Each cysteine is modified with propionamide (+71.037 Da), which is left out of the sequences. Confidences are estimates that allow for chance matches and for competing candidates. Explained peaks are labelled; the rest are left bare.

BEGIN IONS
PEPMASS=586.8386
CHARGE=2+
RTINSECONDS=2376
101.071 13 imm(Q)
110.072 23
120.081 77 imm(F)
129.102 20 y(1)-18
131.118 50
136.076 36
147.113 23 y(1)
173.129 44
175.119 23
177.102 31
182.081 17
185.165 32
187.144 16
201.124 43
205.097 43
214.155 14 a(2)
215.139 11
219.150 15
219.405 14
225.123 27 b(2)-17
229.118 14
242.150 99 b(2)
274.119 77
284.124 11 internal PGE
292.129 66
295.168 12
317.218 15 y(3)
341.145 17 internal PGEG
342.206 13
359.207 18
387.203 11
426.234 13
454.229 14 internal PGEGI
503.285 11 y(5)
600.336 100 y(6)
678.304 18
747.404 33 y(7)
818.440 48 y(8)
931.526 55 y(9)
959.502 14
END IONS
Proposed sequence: LQIAFPGEGIK (confidence 99%)
Modified residues: none; Precursor mass error: +2.2 ppm; Explained intensity: 47%; Bond coverage: 7 of 10; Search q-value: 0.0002; Measured neutral mass: 1171.663 Da

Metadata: The peptides result from digestion with trypsin. Source instrument: Q Exactive.